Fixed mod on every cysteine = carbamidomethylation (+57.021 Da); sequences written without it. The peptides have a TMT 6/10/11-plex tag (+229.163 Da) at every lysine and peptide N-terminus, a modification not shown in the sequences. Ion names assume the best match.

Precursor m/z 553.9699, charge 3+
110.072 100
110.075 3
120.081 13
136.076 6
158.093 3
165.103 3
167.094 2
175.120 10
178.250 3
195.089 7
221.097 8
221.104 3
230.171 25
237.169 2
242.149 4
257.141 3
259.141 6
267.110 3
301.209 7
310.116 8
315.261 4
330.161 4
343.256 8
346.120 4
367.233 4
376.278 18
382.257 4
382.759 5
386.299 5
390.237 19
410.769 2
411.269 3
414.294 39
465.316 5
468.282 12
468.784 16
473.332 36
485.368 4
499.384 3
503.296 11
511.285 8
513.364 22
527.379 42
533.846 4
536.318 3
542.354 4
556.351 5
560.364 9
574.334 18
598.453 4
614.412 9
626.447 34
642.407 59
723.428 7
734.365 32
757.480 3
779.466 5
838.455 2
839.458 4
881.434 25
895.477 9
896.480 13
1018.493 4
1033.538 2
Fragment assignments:
m/z 175.120: y(1) +R
m/z 503.296: y(5)
m/z 574.334: y(6) +A
m/z 734.365: y(7) +C
m/z 881.434: y(8) +F
m/z 1018.493: y(9) +H
m/z 301.209: b(1) +A
m/z 414.294: b(2) +L
m/z 513.364: b(3) +V
m/z 642.407: b(4) +E
m/z 779.466: b(5) +H
m/z 390.237: b(5)++
m/z 158.093: y(1)-NH3
m/z 259.141: y(2)-NH3
m/z 386.299: a(2)
m/z 485.368: a(3)
m/z 614.412: a(4)
m/z 267.110: internal EH
m/z 346.120: internal CAGG
m/z 110.072: imm(H)
m/z 120.081: imm(F)
m/z 230.171: cleaved tag
Interpretation: ALVEHFCAGGITR, 99%
Mods: only the fixed ones | Calculated mass: 1658.8766 Da | Explained intensity: 56% | Bond coverage: 9 of 12 | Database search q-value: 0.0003 | From protein: Formate dehydrogenase, alpha subunit (Dhaf_4271, B8FUK6) | Specificity: one end was not made by the enzyme

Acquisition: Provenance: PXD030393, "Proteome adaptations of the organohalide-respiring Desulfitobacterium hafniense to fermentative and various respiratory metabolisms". This sample is of Desulfitobacterium hafniense DCB-2 origin. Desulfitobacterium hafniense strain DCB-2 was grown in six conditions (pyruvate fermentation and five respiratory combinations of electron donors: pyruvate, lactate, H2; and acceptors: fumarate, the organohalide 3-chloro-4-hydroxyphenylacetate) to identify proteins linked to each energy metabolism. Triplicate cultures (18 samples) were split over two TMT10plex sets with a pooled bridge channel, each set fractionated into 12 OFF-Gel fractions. Sample details: strain: DCB-2; material: cells; extract: OFF-Gel peptide fraction; fraction: 09. Proteins were digested with trypsin. The peptide ions were fragmented by HCD; the mass spectrometer was Orbitrap Fusion Lumos.